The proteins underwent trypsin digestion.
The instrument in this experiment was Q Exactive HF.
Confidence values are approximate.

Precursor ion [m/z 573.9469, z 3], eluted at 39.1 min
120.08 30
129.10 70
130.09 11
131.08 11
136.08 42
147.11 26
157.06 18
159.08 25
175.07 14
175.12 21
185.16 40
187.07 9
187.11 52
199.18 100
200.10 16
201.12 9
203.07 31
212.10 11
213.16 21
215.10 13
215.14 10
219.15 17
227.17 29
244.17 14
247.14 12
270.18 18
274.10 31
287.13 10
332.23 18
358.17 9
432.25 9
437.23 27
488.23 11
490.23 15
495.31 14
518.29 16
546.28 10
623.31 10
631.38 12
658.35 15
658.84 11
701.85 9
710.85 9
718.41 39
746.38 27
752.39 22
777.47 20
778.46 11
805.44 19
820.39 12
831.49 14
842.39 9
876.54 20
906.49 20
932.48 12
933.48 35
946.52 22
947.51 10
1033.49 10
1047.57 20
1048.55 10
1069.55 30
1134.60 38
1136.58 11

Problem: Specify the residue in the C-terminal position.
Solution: Lysine (K)

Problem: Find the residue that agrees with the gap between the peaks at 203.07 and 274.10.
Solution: Gap of 71.03 observed, consistent with residue mass 71.04 for alanine (A).

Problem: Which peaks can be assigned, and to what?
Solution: 147.11 is y1, 244.17 is y2, 718.41 is y7, 805.44 is y8, 906.49 is y9, 1069.55 is y10, 658.35 is y12++, 203.07 is b2, 274.10 is b3, 129.10 is y1-H2O, 130.09 is y1-NH3, 175.07 is a2, 120.08 is imm(F), 136.08 is imm(Y)

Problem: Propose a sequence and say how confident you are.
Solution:
- SDAMFVYTSGTTSKPK (firm)
Apparently also in the isolation window: IIASAQSTDISLADGKK, 3+, precursor 573.32. Ions: 227.17 is b2, 332.23 is y3, 518.29 is y5, 831.49 is y8, 946.52 is y9, 1047.57 is y10, 1134.60 is y11